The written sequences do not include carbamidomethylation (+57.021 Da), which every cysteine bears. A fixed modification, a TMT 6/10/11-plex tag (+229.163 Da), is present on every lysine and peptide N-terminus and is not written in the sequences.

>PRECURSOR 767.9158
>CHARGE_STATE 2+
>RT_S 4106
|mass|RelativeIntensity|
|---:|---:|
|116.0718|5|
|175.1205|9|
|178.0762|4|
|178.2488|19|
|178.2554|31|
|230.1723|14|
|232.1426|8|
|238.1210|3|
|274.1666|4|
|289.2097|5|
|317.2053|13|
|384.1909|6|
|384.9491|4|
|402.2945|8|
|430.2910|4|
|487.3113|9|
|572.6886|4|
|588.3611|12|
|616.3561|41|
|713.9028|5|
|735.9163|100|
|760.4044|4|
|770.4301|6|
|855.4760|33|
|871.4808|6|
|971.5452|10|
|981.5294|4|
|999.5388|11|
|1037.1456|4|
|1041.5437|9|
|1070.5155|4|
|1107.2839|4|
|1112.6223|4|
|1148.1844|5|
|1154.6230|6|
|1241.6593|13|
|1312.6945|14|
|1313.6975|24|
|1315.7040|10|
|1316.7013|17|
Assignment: SIGEPGTQLTM[+15.9949]R 99%
Chemical formula: C61[13C]4H112N17[15N]O22S
Theoretical neutral mass: 1533.8024 Da
Intensity explained: 63%
Protein: DNA-directed RNA polymerase subunit beta' (rpoC, Q250N9)
Protein positions: 887-898
Neutral mass: 1533.817 Da
Termini: one end was not made by the enzyme
Fragment annotation:
prec-CH4SO^2+	735.9163
b4	616.3561
y8-CH4SO	855.4760
whole tag	230.1723
b1	317.2053
a4	588.3611
b8	999.5388
a8	971.5452
y10-CH4SO	1041.5437
b3	487.3113
y1	175.1205
a2	402.2945
int. PGTQ	384.1909
b6	770.4301
y11-CH4SO	1154.6230
b7	871.4808
a1	289.2097
b8-H2O	981.5294
b9	1112.6223
b2	430.2910

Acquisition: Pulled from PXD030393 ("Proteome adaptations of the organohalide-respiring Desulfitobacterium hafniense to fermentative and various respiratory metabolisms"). The sample originates from Desulfitobacterium hafniense DCB-2. Desulfitobacterium hafniense strain DCB-2 was grown in six conditions (pyruvate fermentation and five respiratory combinations of electron donors: pyruvate, lactate, H2; and acceptors: fumarate, the organohalide 3-chloro-4-hydroxyphenylacetate) to identify proteins linked to each energy metabolism. Triplicate cultures (18 samples) were split over two TMT10plex sets with a pooled bridge channel, each set fractionated into 12 OFF-Gel fractions. Sample conditions: strain: DCB-2; material: cells; extract: OFF-Gel peptide fraction; fraction: 08. Proteolysis: trypsin. Instrument = Orbitrap Fusion Lumos; fragmentation = HCD.